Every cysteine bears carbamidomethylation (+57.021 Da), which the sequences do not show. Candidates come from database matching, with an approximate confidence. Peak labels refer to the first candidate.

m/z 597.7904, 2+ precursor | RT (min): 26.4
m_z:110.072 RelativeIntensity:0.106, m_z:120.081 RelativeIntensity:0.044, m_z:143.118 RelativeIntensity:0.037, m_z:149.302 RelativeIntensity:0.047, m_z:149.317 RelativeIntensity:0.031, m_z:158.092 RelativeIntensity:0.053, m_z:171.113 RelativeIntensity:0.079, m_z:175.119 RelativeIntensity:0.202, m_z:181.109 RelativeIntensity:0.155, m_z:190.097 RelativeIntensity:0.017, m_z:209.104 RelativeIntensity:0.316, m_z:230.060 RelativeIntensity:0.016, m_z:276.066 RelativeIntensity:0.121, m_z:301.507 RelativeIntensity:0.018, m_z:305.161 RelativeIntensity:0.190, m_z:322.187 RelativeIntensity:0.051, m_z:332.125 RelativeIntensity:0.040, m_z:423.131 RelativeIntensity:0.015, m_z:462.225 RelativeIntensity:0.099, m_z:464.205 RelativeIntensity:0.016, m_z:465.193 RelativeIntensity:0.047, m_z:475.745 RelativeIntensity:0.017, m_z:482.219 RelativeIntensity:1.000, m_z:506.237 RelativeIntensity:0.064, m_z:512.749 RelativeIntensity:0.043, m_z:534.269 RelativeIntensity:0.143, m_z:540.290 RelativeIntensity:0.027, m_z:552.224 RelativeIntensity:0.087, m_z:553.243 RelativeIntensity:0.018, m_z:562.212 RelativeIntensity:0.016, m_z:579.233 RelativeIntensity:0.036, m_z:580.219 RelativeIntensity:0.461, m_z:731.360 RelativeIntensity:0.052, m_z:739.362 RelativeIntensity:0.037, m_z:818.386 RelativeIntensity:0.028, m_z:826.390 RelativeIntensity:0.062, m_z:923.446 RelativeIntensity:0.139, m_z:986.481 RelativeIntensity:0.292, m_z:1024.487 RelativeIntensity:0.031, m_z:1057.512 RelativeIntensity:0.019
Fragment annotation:
- 464.205: y4
- 731.360: y7
- 818.386: y8
- 986.481: y10
- 1057.512: y11
- 209.104: b2
- 181.109: a2
- 110.072: Imm-H
Top candidate: HAPASPVADSDK (prob. 0.70) or none of these (prob. 0.30)

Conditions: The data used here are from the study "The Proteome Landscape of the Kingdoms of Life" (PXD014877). Sample conditions: organism: Gallus gallus; fraction: high-pH fraction 7. Proteins were cut into peptides with trypsin. Mass spectrometer: Q Exactive. Fragmentation method: HCD.